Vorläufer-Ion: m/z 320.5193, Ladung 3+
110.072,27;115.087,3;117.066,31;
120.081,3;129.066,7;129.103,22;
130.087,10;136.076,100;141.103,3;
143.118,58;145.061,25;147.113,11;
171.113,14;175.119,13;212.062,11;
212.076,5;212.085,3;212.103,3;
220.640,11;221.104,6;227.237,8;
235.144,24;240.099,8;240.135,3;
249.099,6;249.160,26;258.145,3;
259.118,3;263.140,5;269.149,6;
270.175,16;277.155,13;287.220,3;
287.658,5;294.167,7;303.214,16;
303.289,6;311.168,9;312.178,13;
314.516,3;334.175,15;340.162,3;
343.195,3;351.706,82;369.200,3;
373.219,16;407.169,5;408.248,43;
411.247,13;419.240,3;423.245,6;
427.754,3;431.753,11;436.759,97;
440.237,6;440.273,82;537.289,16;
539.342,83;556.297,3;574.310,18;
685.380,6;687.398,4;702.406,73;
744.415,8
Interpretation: SGLYVHRK, very strong
Theoretical neutral mass: 958.5348 Da | Precursor mass error: +1.3 ppm | Explained intensity: 80% | Bond coverage: 7 of 7 | Protein: Zinc finger protein 225 (ZNF225, Q9UK10) | Residues: 245-252 | Observed mass: 958.536 Da | Residues the ladder does not order: none
Fragment matches:
110.072	immonium H
117.066	a2
129.103	y1-H2O
130.087	y1-NH3
136.076	immonium Y
143.118	internal GL-CO
145.061	b2
147.113	y1
171.113	internal GL
220.640	y3++
235.144	internal YV-CO
240.135	b3-H2O
249.160	internal LY-CO
258.145	b3
263.140	internal YV
270.175	y4++
277.155	internal LY
294.167	internal HR
303.214	y2
314.516	p-H2O+++
334.175	internal GLY
343.195	y5-NH3++
351.706	y5++
408.248	y6++
423.245	y3-NH3
436.759	y7++
440.273	y3
539.342	y4
556.297	internal YVHR
685.380	y5-NH3
702.406	y5

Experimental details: Sampled organism(s): Homo sapiens. Sample details: strain: U2OS; material: cells; method: Q Exactive HF; fraction: F5. Protein digestion was performed with trypsin. Fragmentation | HCD.